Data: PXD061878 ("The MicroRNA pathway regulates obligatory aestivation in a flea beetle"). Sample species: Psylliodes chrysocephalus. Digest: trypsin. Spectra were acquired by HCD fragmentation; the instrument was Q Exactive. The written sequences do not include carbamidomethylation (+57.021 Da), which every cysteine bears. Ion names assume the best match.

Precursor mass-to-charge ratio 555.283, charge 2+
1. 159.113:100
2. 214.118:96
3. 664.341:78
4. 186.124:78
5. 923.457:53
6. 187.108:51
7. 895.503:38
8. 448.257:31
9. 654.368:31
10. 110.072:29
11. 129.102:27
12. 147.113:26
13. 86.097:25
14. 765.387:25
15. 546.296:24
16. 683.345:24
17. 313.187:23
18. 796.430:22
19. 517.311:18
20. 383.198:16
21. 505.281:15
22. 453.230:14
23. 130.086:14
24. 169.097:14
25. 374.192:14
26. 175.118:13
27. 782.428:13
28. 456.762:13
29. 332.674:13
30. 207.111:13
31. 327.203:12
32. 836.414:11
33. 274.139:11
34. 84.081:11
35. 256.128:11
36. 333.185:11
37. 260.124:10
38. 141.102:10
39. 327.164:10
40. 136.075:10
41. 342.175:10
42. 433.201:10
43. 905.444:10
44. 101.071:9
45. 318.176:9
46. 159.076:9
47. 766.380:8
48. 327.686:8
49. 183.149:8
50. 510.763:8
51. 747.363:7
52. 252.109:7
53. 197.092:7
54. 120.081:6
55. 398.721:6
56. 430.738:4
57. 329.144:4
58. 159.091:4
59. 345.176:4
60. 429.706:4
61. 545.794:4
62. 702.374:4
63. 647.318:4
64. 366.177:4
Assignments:
- a2, 159.113
- y6, 664.341
- y9, 923.457
- b2, 187.108
- y7, 765.387
- y7++, 383.198
- y9-H2O++, 453.230
- b2-H2O, 169.097
- y7-H2O++, 374.192
- y1, 175.118
- y6++, 332.674
- b3, 274.139
- b3-H2O, 256.128
- SAT internal, 260.124
- b4-H2O, 327.164
- y9-H2O, 905.444
- F immonium, 120.081
- b4, 345.176
- y6-NH3, 647.318
Peptide: SVSATPTSGFR
Confidence in the match: 0.99
Modified residues: none | Molecular formula: C47H76N14O17 | Intensity explained: 38% | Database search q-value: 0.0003 | Stretches of unproven order: S1-V2, P6-F10